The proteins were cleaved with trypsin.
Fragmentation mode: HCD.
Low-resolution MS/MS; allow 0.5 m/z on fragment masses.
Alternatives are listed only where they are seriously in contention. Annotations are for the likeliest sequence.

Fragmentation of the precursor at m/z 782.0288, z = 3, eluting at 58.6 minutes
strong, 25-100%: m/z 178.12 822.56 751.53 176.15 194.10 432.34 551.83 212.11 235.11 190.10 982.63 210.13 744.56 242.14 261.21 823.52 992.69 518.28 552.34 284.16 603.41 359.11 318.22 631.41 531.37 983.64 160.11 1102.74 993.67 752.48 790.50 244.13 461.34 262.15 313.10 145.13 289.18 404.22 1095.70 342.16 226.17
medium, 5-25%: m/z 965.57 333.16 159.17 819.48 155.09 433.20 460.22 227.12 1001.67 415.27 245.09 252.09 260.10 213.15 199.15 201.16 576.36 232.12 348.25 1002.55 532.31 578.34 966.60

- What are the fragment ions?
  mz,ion
261.21,y2
318.22,y3
432.34,y4
531.37,y5
751.53,y7
822.56,y8
155.09,b2
284.16,b3
518.28,b5
631.41,b6
744.56,b7
1102.74,b10
551.83,b10^2
415.27,y4-NH3
965.57,y9-NH3
982.63,y17^2 or y9
1095.70,y10 or y19^2
433.20,y4 iso1
752.48,y7 iso1
823.52,y8 iso1

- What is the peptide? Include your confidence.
    PGEPHLIDQDM(+15.99)LC(+57.02)AGYVNGNK - almost certain

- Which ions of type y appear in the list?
  y2, y3, y4, y5, y7 and y8.

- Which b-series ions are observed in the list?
  b2, b3, b5, b6, b7 and b10.